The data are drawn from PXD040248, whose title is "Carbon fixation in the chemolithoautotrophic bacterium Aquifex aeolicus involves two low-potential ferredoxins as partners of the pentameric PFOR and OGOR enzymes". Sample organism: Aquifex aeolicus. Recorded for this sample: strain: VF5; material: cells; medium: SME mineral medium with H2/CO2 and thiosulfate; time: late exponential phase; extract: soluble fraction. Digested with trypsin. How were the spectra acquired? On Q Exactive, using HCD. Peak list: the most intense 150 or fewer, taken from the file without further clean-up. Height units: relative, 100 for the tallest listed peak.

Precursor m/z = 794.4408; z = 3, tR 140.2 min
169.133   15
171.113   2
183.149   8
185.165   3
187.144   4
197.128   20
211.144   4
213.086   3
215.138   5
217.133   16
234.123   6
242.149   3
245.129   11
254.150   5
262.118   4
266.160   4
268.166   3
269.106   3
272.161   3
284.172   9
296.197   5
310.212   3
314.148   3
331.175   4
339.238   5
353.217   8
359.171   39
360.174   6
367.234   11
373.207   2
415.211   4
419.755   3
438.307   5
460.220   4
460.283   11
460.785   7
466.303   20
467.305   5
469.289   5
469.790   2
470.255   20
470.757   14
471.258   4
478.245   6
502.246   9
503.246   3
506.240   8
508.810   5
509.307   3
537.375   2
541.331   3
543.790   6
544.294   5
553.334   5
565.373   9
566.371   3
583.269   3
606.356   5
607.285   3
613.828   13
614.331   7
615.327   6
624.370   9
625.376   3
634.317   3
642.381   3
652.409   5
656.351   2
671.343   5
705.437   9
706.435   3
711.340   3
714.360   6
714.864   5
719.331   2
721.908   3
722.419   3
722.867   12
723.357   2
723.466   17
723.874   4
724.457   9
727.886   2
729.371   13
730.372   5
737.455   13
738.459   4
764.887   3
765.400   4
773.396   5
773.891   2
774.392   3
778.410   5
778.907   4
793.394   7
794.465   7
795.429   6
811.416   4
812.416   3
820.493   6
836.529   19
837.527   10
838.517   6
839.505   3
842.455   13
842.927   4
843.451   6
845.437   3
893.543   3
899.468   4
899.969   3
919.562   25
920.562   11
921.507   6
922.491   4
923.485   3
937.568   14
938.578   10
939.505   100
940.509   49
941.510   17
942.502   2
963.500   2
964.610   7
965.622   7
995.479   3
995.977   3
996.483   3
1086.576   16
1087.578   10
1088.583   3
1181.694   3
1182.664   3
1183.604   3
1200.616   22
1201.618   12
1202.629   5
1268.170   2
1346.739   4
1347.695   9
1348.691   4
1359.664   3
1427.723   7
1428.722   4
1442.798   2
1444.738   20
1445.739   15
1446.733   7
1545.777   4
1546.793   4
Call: VPVGIVSAITPFNFPLNLSMHK
Match probability: 0.95
Modifications: none
Elemental formula: C112H177N27O28S
Calculated mass: 2380.2977 Da
Share of listed intensity explained: 72%
Observed mass: 2380.301 Da
Order not fixed by the main ion series: V1-P2, A8-I9, N17-L18, H21-K22
Labelled peaks: y8 (939.505) | y8 isotope (940.509) | internal PFN (359.171) | b10-H2O (919.562) | y10 (1200.616) | y12 (1444.738) | b2 (197.128) | b5 (466.303) | y8++ (470.255) | b9 (836.529) | y8 2nd isotope (941.510) | internal PF-CO (217.133) | y9 (1086.576) | y12 isotope (1445.739) | a2 (169.133) | b10 (937.568) | y8++ isotope (470.757) | y7 (842.455) | y6 (729.371) | y12++ (722.867) | y10 isotope (1201.618) | internal PVGI (367.234) | b10-H2O isotope (920.562) | internal PF (245.129) | b10 isotope (938.578) | b9 isotope (837.527) | y9 isotope (1087.578) | b8-H2O (705.437) | y4 (502.246) | y11 (1347.695) | y2 (284.172) | b6 (565.373) | b4 (353.217) | internal PFNF (506.240) | internal PL-CO (183.149) | y12 2nd isotope (1446.733) | y12-NH3 (1427.723) | internal FN-CO (234.123) | y8-H2O (921.507) | y12-NH3++ (714.360) | y9++ (543.790) | internal PFN isotope (360.174) | y7 isotope (843.451) | internal IT (215.138) | y9++ isotope (544.294) | y13++ (773.396) | y10 2nd isotope (1202.629) | a5 (438.307) | internal PVGIVS (553.334) | b5 isotope (467.305) | b7 (652.409) | y6 isotope (730.372) | b3 (296.197) | internal PVG (254.150) | y12-NH3++ isotope (714.864) | y13 (1545.777) | y3 (415.211) | y12-NH3 isotope (1428.722) | y8++ 2nd isotope (471.258) | y2-H2O (266.160) | y13 isotope (1546.793) | y11 isotope (1348.691) | internal FN (262.118) | internal IT-CO (187.144) | y8-NH3 (922.491) | internal TPFN (460.220) | internal PL (211.144) | y4 isotope (503.246) | y10-NH3 (1183.604) | internal MH (269.106) | y13-NH3++ (764.887) | b12 (1181.694) | b8-H2O isotope (706.435) | y9 2nd isotope (1088.583) | internal SAI (272.161) | internal SAIT (373.207) | a6 (537.375) | internal GI (171.113) | b14 (1442.798)